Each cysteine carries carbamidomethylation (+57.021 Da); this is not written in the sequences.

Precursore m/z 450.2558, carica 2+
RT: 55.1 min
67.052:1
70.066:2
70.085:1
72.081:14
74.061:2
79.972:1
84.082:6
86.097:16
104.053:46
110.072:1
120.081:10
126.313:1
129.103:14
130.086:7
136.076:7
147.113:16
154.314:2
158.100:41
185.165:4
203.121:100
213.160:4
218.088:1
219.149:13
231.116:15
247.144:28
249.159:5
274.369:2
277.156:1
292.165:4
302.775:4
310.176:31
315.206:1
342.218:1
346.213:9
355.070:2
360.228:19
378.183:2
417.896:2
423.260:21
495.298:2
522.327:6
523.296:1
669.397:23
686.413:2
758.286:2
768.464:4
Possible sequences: {"MVFVLYK": "99%"}
PTMs: none; Elemental formula: C45H70N8O9S; Intensity explained: 85%; Backbone bonds with an ion: 6 of 6; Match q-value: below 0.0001; Organism: Drosophila melanogaster
Matched peaks: 203.121 is a2; 104.053 is imm(M); 310.176 is y2; 247.144 is internal VF; 669.397 is y5; 423.260 is y3; 360.228 is internal FVL; 86.097 is imm(L/I); 147.113 is y1; 231.116 is b2; 129.103 is y1-H2O; 72.081 is imm(V); 219.149 is internal VF-CO; 120.081 is imm(F); 346.213 is internal VFV; 136.076 is imm(Y); 130.086 is y1-NH3; 522.327 is y4; 84.082 is imm(K-NH3); 249.159 is internal LY-CO; 768.464 is y6; 185.165 is internal VL-CO; 213.160 is internal VL; 292.165 is y2-H2O; 378.183 is b3; 277.156 is internal LY

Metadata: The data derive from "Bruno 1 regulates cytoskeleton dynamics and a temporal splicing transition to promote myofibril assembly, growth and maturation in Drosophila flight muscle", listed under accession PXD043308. In terms of species, the sample is from Drosophila melanogaster. Sample conditions: material: flight muscle. Proteins were cut into peptides with trypsin. The instrument was Q Exactive HF, and the fragmentation method was HCD.